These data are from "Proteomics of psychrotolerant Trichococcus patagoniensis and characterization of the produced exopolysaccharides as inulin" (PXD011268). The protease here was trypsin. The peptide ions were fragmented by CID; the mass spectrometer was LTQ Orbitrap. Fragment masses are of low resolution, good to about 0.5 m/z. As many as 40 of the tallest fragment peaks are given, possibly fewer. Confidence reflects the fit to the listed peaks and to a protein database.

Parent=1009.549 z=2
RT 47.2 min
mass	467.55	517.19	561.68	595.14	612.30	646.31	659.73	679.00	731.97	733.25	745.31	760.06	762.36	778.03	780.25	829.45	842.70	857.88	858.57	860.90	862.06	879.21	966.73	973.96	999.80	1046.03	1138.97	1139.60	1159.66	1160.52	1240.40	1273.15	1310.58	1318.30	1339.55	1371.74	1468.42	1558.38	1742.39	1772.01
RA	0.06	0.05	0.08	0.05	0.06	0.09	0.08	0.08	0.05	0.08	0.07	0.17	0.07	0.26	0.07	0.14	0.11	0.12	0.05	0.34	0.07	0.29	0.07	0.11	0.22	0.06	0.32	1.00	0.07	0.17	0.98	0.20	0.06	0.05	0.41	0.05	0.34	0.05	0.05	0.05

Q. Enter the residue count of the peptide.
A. 19 amino acid residues.

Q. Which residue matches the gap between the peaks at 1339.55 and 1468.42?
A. The gap amounts to 128.87; the matching residue is glutamate (E) at residue mass 129.04.

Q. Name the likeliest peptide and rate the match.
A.
- FEDGTEVTPALLVETGIVK - 99%

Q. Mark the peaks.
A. 517.19 (y5) | 646.31 (y6) | 745.31 (y7) | 1139.60 (y11) | 1240.40 (y12) | 1339.55 (y13) | 1468.42 (y14) | 679.00 (b6) | 778.03 (b7) | 879.21 (b8) | 1160.52 (b11) | 1273.15 (b12) | 760.06 (b7-H2O) | 860.90 (b8-H2O) | 862.06 (b8-H2O M+1)

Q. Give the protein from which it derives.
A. Large ribosomal subunit protein uL15 (rplO, A0A2T5IP64), residues 85 to 103.

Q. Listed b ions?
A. b6, b7, b8, b11 and b12.

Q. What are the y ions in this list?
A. y5, y6, y7, y11, y12, y13 and y14.